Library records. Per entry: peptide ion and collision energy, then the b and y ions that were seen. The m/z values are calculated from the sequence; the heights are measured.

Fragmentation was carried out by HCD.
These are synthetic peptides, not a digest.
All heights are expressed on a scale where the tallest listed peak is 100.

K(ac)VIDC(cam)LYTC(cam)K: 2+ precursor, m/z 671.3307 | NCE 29
147.113 <3> (y1)
270.181 <49> (b2)
307.143 <14> (y2)
383.265 <10> (b3)
408.191 <23> (y3)
498.292 <4> (b4)
536.744 <1> (y8++)
571.254 <15> (y4)
658.323 <2> (b5)
684.339 <6> (y5)
771.407 <2> (b6)
844.369 <17> (y6)
934.470 <1> (b7)
959.396 <42> (y7)
1072.480 <100> (y8)
1171.549 <14> (y9)

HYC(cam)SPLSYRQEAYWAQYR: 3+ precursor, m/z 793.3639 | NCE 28
301.130 <44> (b2)
915.950 <17> (y14++)
959.466 <28> (y15++)
1039.481 <100> (y16++)
1121.013 <61> (y17++)

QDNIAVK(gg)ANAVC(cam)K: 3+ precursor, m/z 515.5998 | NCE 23
147.113 <13> (y1)
244.093 <8> (b2)
296.150 <3> (y5++)
307.143 <23> (y2)
358.136 <6> (b3)
406.212 <26> (y3)
442.235 <5> (b7++)
452.737 <100> (y7++)
471.220 <12> (b4)
477.249 <26> (y4)
502.271 <45> (y8++)
537.790 <62> (y9++)
542.257 <20> (b5)
591.292 <47> (y5)
594.332 <9> (y10++)
641.325 <31> (b6)
651.353 <15> (y11++)
662.329 <84> (y6)
699.843 <3> (b12++)
708.867 <9> (y12++)
904.467 <14> (y7)
1003.535 <7> (y8)

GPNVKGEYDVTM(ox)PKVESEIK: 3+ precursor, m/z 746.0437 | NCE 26
147.113 <15> (y1)
155.081 <20> (b2)
260.197 <25> (y2)
465.269 <6> (y8++)
476.271 <4> (y4)
496.288 <41> (b5)
538.786 <7> (y9++)
553.309 <4> (b6)
589.310 <10> (y10++)
638.844 <12> (y11++)
682.352 <9> (b7)
704.383 <6> (y6)
777.890 <9> (y13++)
816.409 <6> (b15++)
842.411 <9> (y14++)
845.415 <4> (b8)
870.922 <100> (y15++)
929.530 <18> (y8)
988.967 <25> (b18++)
1041.525 <18> (y18++)
1045.509 <13> (b19++)
1059.510 <6> (b10)
1307.594 <8> (b12)

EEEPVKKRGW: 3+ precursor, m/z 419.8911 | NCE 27
259.092 <2> (b2)
273.661 <1> (y4++)
337.708 <8> (y5++)
387.243 <9> (y6++)
418.220 <3> (y3)
435.769 <100> (y7++)
500.290 <16> (y8++)
527.288 <17> (b9++)
546.315 <9> (y4)
564.812 <8> (y9++)
674.410 <11> (y5)
773.478 <3> (y6)

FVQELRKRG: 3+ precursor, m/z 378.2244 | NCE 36
232.140 <5> (y2)
247.144 <2> (b2)
315.214 <47> (y5++)
360.235 <19> (y3)
379.735 <13> (y6++)
443.764 <100> (y7++)
493.299 <83> (y8++)
758.463 <4> (y6)

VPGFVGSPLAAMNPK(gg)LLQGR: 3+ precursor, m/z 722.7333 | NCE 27
175.119 <3> (y1)
197.128 <5> (b2)
232.140 <13> (y2)
360.199 <14> (y3)
401.218 <13> (b4)
463.283 <100> (y7++)
473.283 <18> (y4)
500.287 <6> (b5)
520.304 <17> (y8++)
557.308 <3> (b6)
585.824 <6> (y9++)
586.367 <19> (y5)
621.343 <6> (y10++)
644.340 <5> (b7)
656.861 <3> (y11++)
761.930 <17> (y13++)
805.446 <7> (y14++)
828.505 <8> (y6)
833.956 <20> (y15++)
854.477 <15> (b9)
883.491 <14> (y16++)
904.000 <3> (b17++)
925.558 <80> (y7)
985.536 <12> (y18++)
996.551 <39> (b11)
1034.062 <4> (y19++)
1039.601 <24> (y8)
1127.592 <14> (b12)
1170.641 <9> (y9)
1241.635 <20> (b13)
1312.715 <3> (y11)

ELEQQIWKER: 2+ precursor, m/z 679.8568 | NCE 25
175.119 <33> (y1)
243.134 <29> (b2)
304.162 <33> (y2)
372.177 <14> (b3)
432.257 <43> (y3)
494.272 <43> (y7++)
500.235 <5> (b4)
558.793 <90> (y8++)
615.336 <52> (y9++)
618.336 <100> (y4)
628.294 <24> (b5)
731.420 <57> (y5)
741.378 <19> (b6)
859.478 <48> (y6)
927.457 <10> (b7)
987.537 <43> (y7)
1116.580 <33> (y8)
1184.595 <14> (b9)

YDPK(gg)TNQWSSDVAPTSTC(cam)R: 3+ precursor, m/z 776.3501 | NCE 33
175.119 <5> (y1)
279.098 <11> (b2)
335.150 <2> (y2)
361.169 <19> (y6++)
396.687 <3> (y7++)
436.197 <3> (y3)
523.229 <10> (y4)
617.778 <1> (b9++)
618.288 <3> (b4)
624.277 <14> (y5)
661.294 <2> (b10++)
719.336 <2> (b5)
721.330 <100> (y6)
792.367 <45> (y7)
833.379 <2> (b6)
852.387 <2> (b14++)
891.435 <16> (y8)
961.437 <6> (b7)
1006.462 <9> (y9)
1024.976 <3> (y17++)
1082.490 <1> (y18++)
1093.494 <14> (y10)
1147.517 <2> (b8)
1180.526 <16> (y11)
1366.606 <4> (y12)

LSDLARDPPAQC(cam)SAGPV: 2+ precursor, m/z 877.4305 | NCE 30
201.123 <2> (b2)
215.139 <100> (y2)
272.160 <44> (y3)
316.150 <8> (b3)
343.198 <7> (y4)
429.234 <2> (b4)
430.230 <5> (y5)
483.256 <1> (b9++)
500.271 <1> (b5)
582.804 <8> (b11++)
590.260 <7> (y6)
656.373 <14> (b6)
662.819 <6> (b12++)
663.317 <2> (y13++)
706.335 <2> (b13++)
718.319 <3> (y7)
741.854 <4> (b14++)
770.365 <7> (b15++)
771.400 <50> (b7)
868.452 <9> (b8)
886.409 <5> (y9)
983.461 <21> (y10)
1036.542 <15> (b10)
1098.488 <2> (y11)
1164.601 <23> (b11)
1254.590 <5> (y12)
1324.631 <8> (b12)
1325.627 <7> (y13)
1411.663 <8> (b13)
1482.701 <23> (b14)
1539.722 <30> (b15)